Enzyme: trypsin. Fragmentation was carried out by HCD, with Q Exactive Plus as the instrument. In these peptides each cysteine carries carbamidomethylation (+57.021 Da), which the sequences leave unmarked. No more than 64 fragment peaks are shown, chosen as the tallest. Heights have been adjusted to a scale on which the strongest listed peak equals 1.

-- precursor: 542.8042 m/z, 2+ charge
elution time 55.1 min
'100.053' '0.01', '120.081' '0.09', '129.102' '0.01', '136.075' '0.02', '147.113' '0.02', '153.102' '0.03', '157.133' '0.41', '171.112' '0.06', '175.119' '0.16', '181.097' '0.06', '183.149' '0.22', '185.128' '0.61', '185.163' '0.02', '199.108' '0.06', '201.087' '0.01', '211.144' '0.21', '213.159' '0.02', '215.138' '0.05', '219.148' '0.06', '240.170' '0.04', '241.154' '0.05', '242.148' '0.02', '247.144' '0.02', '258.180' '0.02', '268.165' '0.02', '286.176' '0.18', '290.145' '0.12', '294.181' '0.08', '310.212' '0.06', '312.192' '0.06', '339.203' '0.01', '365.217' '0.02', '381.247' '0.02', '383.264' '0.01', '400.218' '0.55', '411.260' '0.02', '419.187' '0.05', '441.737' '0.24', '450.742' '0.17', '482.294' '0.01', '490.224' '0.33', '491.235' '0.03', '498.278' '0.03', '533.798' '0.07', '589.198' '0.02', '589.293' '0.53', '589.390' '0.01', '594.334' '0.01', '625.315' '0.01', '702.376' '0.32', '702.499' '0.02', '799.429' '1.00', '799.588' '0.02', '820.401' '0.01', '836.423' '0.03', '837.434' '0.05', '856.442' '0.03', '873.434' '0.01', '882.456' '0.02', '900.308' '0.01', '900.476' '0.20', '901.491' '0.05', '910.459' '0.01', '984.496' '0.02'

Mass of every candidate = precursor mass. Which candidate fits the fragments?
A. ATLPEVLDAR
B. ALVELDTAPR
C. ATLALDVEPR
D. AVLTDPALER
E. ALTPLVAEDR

The peptide is ALTPLVAEDR (E). Ion types: b and y; matched: 5 for A, 4 for B, 4 for C, 2 for D and 12 for E.

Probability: 99%
Peak annotations: {"175.119": "y1", "290.145": "y2", "419.187": "y3", "490.224": "y4", "589.293": "y5", "702.376": "y6", "799.429": "y7", "400.218": "y7^2+", "900.476": "y8", "450.742": "y8^2+", "185.128": "b2", "286.176": "b3", "441.737": "y8-H2O^2+", "498.278": "y9-H2O^2+", "268.165": "b3-H2O", "365.217": "b4-H2O", "157.133": "a2", "258.180": "a3", "533.798": "p-H2O^2+", "171.112": "internal-VA", "181.097": "internal-TP-H2O", "183.149": "internal-PL-CO", "185.163": "internal-LV-CO", "199.108": "internal-TP", "201.087": "internal-AE", "211.144": "internal-PL", "213.159": "internal-LV", "215.138": "internal-LT", "294.181": "internal-LTP-H2O", "310.212": "internal-PLV", "312.192": "internal-LTP", "381.247": "internal-PLVA", "411.260": "internal-TPLV", "625.315": "internal-PLVAED"}